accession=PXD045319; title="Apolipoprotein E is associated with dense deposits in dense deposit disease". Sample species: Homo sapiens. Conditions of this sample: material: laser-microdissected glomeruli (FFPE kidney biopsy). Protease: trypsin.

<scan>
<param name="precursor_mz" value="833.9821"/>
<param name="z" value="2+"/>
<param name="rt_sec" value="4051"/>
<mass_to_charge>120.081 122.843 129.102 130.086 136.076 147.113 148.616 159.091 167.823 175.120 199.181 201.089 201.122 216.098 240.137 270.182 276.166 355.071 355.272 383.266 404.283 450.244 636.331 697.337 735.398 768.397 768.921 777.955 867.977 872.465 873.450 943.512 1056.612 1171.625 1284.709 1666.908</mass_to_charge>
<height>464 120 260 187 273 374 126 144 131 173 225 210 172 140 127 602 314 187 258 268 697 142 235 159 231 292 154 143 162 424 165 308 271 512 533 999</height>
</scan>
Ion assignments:
270.182: b3
1284.709: y12
1171.625: y11
872.465: y8
147.113: y1
943.512: y9
383.266: b4
129.102: y1-H2O
355.272: a4
636.331: y6
735.398: y7
130.086: y1-NH3
768.921: y15-NH3++
450.244: y4
Possible identities:
#1 LGVLIDLAHVSVATMK [0.99]
Modifications: none
Formula: C75H131N19O21S
Matched intensity: 44%
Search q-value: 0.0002
Taxon: Homo sapiens